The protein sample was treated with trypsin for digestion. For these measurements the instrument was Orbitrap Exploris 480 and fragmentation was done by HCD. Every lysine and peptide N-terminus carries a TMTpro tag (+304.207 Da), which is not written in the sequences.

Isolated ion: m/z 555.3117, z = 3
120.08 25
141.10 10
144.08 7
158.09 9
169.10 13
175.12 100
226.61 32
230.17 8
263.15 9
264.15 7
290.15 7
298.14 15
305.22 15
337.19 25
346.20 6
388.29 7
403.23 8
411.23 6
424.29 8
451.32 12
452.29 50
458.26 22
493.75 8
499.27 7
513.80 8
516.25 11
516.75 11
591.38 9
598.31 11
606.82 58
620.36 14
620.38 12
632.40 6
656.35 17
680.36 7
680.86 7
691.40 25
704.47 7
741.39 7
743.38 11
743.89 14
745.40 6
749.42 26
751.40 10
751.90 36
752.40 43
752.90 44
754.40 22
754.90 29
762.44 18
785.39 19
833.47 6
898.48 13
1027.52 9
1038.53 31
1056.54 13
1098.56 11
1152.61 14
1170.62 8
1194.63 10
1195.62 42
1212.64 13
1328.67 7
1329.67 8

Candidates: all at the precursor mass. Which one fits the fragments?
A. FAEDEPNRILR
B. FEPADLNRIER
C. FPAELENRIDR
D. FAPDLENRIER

Choose C, FPAELENRIDR.

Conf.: 99%
Interpreted peaks: 120.08 -> imm(F), 141.10 -> int PA-CO, 158.09 -> y_1-NH3, 169.10 -> int PA, 175.12 -> y_1, 290.15 -> y_2, 298.14 -> int PAE, 305.22 -> whole tag, 337.19 -> y_5++, 403.23 -> y_3, 411.23 -> int PAEL, 424.29 -> a_1, 452.29 -> b_1, 458.26 -> y_7++, 499.27 -> int NRID, 598.31 -> y_10-NH3++, 606.82 -> y_10++, 620.38 -> b_3, 656.35 -> y_5-NH3, 745.40 -> b_10++, 749.42 -> b_4, 785.39 -> y_6-NH3, 898.48 -> y_7-NH3, 1027.52 -> y_8-NH3, 1098.56 -> y_9-NH3, 1194.63 -> y_10-H2O, 1195.62 -> y_10-NH3, 1212.64 -> y_10